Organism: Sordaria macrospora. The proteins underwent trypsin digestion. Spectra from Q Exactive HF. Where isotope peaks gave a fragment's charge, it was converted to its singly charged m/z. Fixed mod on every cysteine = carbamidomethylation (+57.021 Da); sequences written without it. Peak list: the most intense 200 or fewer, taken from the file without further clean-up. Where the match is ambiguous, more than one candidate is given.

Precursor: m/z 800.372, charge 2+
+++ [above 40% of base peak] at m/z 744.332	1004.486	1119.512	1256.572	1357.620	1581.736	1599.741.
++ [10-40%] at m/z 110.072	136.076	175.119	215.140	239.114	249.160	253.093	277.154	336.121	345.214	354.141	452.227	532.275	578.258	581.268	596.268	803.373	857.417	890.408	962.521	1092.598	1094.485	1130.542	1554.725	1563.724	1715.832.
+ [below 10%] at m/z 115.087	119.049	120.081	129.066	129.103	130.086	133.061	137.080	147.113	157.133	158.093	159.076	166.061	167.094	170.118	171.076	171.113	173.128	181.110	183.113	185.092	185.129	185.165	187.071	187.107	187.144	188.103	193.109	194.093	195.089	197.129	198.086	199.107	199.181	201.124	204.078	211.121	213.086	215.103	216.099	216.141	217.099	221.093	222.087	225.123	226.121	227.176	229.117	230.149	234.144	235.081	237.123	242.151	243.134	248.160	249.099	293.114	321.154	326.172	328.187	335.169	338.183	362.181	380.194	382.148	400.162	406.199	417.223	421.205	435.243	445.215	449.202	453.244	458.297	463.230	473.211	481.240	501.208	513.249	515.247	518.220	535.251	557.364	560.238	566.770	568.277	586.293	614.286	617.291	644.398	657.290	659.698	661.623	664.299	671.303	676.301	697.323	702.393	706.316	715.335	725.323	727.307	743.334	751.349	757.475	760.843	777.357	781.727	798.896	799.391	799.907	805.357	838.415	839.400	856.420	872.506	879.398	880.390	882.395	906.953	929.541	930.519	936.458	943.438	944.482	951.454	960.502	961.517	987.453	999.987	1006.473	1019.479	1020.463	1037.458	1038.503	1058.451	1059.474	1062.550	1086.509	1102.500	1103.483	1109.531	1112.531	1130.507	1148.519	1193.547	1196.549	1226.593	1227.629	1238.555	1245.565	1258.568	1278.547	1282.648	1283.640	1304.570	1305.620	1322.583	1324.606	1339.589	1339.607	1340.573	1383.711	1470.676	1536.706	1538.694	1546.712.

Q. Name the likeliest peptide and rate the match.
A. EITHDFLYENYR (very strong, 99%)

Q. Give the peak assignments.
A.
y1+: 175.119
y2+: 338.183
y3+: 452.227
y4+: 581.268
y5+: 744.332
y6+: 857.417
y7+: 1004.486
y8+: 1119.512
y9+: 1256.572
y10+: 1357.620
b2+: 243.134
b4+: 481.240
b5+: 596.268
b6+: 743.334
b7+: 856.420
b8+: 1019.479
b9+: 1148.519
y1-NH3+: 158.093
y2-NH3+: 321.154
y5-NH3+: 727.307
y6-H2O+: 839.400
y7-NH3+: 987.453
y9-H2O+: 1238.555
y10-H2O+: 1339.607
b2-H2O+: 225.123
b3-H2O+: 326.172
b4-H2O+: 463.230
b5-H2O+: 578.258
b6-H2O+: 725.323
b7-H2O+: 838.415
b9-H2O+: 1130.507
a2+: 215.140
a4+: 453.244
a5+: 568.277
precursor+: 1599.741
internal TH-CO: 211.121
internal TH: 239.114
internal LY-CO: 249.160
internal HD: 253.093
internal LY: 277.154
internal YE: 293.114
internal THD: 354.141
internal HDF: 400.162
internal LYE: 406.199
internal THDF: 501.208
internal HDFL: 513.249
immonium H: 110.072
immonium F: 120.081
immonium Y: 136.076
immonium Y isotope: 137.080
a2+ isotope: 216.141

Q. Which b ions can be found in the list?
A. b2, b4, b5, b6, b7, b8 and b9.

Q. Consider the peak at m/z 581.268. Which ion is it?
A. The peak at m/z 581.268 is the ion y4+, which here means the last 4 residues (ENYR), charge 1+.

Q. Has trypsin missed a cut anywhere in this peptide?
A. Zero missed sites.